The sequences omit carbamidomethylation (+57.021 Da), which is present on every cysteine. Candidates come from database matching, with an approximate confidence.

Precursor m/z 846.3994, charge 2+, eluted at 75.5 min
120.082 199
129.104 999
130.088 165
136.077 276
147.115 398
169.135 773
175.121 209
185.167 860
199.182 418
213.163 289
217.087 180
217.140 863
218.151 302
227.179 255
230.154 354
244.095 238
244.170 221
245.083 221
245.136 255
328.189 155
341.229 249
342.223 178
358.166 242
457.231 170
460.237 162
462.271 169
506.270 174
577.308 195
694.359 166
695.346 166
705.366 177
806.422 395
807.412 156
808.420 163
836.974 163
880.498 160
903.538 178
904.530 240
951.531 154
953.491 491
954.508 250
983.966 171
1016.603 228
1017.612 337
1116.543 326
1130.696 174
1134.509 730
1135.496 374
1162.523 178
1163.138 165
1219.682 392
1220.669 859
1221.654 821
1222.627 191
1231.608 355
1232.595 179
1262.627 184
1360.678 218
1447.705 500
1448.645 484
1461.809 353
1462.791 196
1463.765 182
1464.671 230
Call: LMSEDYFTQAMEVK
How sure: 99%
Modified residues: none
Elemental formula: C74H114N16O25S2
Theoretical neutral mass: 1690.7582 Da
Mass error: +15.4 ppm
Organism: Homo sapiens
Precursor neutral mass: 1690.784 Da
Order not fixed by the main ion series: L1-M2, S3-D5, M11-V13
Explained peaks:
| m/z | ion |
|---|---|
| 147.12 | y1 |
| 506.27 | y4 |
| 577.31 | y5 |
| 705.37 | y6 |
| 806.42 | y7 |
| 953.49 | y8 |
| 1116.54 | y9 |
| 245.14 | b2 |
| 129.10 | y1-H2O |
| 130.09 | y1-NH3 |
| 217.14 | a2 |
| 120.08 | imm(F) |
| 136.08 | imm(Y) |

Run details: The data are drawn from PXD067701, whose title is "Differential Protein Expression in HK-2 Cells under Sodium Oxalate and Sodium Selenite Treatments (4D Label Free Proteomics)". This sample is of Homo sapiens origin. Proteolysis was carried out with trypsin. Tandem mass spectra were obtained on Q Exactive by means of HCD fragmentation.